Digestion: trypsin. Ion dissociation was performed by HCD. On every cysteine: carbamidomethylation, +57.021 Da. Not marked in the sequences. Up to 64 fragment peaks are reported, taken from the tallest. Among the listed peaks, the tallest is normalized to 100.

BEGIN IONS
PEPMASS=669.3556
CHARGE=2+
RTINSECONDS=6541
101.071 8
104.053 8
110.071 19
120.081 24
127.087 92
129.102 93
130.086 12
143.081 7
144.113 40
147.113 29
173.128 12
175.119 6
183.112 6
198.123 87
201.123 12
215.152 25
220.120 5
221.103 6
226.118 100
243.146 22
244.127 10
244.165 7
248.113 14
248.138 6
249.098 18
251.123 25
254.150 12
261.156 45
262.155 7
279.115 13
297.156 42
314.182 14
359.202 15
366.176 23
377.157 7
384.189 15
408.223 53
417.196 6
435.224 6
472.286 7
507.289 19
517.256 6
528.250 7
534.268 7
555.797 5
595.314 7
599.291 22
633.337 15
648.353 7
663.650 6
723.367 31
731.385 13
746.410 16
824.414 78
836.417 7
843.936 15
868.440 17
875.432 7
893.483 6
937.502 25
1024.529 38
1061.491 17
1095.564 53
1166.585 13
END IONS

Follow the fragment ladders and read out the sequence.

The precursor has m/z 669.3556 and charge 2+, which gives a neutral mass of 1336.697 Da.

We read the y series from the C-terminus, starting from water plus a proton (19.018):
y1 147.113: +128.095 = K
y2 261.156: +114.043 = N
y3 408.223: +147.067 = F
y4 507.289: +99.066 = V
y6 723.367: +216.078 = a gap consistent with D + T, or E + S
y7 824.414: +101.047 = T
y8 937.502: +113.088 = L/I
y9 1024.529: +87.027 = S
y10 1095.564: +71.035 = A
Between the last y ion and the whole peptide (MH+): 242.14 = a gap consistent with E + L/I, or K + N

b ions: N-terminus first, starting mass one proton (1.007):
b2 243.146: +242.139 = a gap consistent with E + L/I, or K + N
b3 314.182: +71.036 = A

Sequence with mass gaps: [gap 242.139]ASLT[gap 216.078]VFNK. L = Leu or Ile.

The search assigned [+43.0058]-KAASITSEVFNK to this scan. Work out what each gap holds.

242.139 = [+43.0058]-KA (calculated 242.138)
216.078 = SE (calculated 216.075)
Peptide mass: 1336.699 Da (calculated).

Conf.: 0.99
Annotated peaks: [(147.11, "y1"), (261.16, "y2"), (408.22, "y3"), (507.29, "y4"), (723.37, "y6"), (824.41, "y7"), (937.50, "y8"), (1024.53, "y9"), (1095.56, "y10"), (243.15, "b2"), (314.18, "b3"), (129.10, "y1-18"), (130.09, "y1-17"), (244.13, "y2-17"), (226.12, "b2-17"), (297.16, "b3-17"), (384.19, "b4-17"), (144.11, "a1"), (215.15, "a2"), (143.08, "int(AA)"), (173.13, "int(SI-28)"), (183.11, "int(SI-18)"), (201.12, "int(SI)"), (417.20, "int(TSEV)"), (120.08, "imm(F)")]